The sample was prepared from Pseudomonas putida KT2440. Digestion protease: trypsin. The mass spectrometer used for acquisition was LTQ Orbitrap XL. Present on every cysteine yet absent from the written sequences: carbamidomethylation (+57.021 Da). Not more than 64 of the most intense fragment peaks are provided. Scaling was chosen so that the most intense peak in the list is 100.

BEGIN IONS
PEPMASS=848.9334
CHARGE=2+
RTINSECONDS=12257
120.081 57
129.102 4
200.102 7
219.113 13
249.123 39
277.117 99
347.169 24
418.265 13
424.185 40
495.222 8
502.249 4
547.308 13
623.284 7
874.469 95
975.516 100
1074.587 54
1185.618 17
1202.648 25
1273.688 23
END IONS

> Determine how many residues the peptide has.
Peptide length = 15 residues.

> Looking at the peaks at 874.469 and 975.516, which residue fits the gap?
Observed 101.047, residue mass 101.048, matched to threonine (T).

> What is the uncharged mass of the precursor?
(m/z − 1.00728) × 2 = 1695.852 Da.

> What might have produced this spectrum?
FEFAQVTPMVEGLTK - secure

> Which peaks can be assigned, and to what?
y4 (418.265), y5 +E (547.308), y8 +PMV (874.469), y9 +T (975.516), y10 +V (1074.587), y11 +Q (1202.648), y12 +A (1273.688), b2 +FE (277.117), b3 +F (424.185), b4 +A (495.222), b5 +Q (623.284), y1-H2O (129.102), y11-NH3 (1185.618), a2 (249.123), int. AQ (200.102), int. FA (219.113), int. FAQ (347.169), immonium F (120.081)

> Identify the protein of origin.
NAD-dependent epimerase/dehydratase family protein (PP_0501, Q88QJ1), residues 291 to 305.

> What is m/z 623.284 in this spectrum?
m/z 623.284 = b5; the first 5 residues (FEFAQ), charge 1+.